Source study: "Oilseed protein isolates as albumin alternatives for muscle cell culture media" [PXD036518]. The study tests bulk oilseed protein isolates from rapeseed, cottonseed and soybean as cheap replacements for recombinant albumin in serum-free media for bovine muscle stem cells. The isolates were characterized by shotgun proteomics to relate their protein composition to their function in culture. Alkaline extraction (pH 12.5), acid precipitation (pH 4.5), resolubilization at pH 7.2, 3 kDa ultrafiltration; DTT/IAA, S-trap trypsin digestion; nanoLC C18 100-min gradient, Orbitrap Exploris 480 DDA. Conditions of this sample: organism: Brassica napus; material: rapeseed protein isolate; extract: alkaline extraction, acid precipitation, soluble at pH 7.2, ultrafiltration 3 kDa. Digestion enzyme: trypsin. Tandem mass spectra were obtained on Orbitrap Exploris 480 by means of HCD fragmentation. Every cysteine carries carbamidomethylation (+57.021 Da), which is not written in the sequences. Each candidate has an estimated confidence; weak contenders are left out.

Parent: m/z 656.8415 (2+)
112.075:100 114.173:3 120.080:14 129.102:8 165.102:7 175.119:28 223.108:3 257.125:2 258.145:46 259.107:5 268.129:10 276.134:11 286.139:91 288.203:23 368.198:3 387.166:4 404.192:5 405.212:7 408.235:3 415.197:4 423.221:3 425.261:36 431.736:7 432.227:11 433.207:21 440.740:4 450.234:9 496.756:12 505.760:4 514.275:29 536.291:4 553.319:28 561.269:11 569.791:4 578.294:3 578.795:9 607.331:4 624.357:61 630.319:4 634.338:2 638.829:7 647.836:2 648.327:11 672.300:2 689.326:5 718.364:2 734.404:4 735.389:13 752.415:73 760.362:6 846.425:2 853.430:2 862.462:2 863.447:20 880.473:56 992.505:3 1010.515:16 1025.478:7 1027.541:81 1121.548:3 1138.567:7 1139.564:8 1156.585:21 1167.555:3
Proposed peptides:
- REFQQAQHLR (0.90)
PTMs: none | Error: -8.5 ppm | Share of listed intensity explained: 59% | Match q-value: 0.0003 | From protein: (rape) hypothetical protein (BnaA03g48460D, A0A078I987) | Position in protein: 50-59 | Residues whose order the peaks leave open: none
Marked peaks:
112.075 100 ?
114.173 3 ?
120.080 14 Imm-F
129.102 8 ?
165.102 7 ?
175.119 28 y1
223.108 3 ?
257.125 2 QQ internal
258.145 46 ?
259.107 5 ?
268.129 10 ?
276.134 11 FQ internal
286.139 91 ?
288.203 23 y2
368.198 3 y6-NH3++
387.166 4 ?
404.192 5 FQQ internal
405.212 7 ?
408.235 3 y3-NH3
415.197 4 ?
423.221 3 ?
425.261 36 y3
431.736 7 ?
432.227 11 y7-NH3++
433.207 21 ?
440.740 4 y7++
450.234 9 ?
496.756 12 ?
505.760 4 y8-NH3++
514.275 29 y8++
536.291 4 y4-NH3
553.319 28 y4
561.269 11 ?
569.791 4 b9++
578.294 3 ?
578.795 9 y9++
607.331 4 y5-NH3
624.357 61 y5
630.319 4 ?
634.338 2 ?
638.829 7 ?
647.836 2 precursor-H2O++
648.327 11 precursor-NH3++
672.300 2 ?
689.326 5 ?
718.364 2 ?
734.404 4 ?
735.389 13 y6-NH3
752.415 73 y6
760.362 6 ?
846.425 2 ?
853.430 2 ?
862.462 2 ?
863.447 20 y7-NH3
880.473 56 y7
992.505 3 ?
1010.515 16 y8-NH3
1025.478 7 ?
1027.541 81 y8
1121.548 3 b9-NH3
1138.567 7 b9
1139.564 8 y9-NH3
1156.585 21 y9
1167.555 3 ?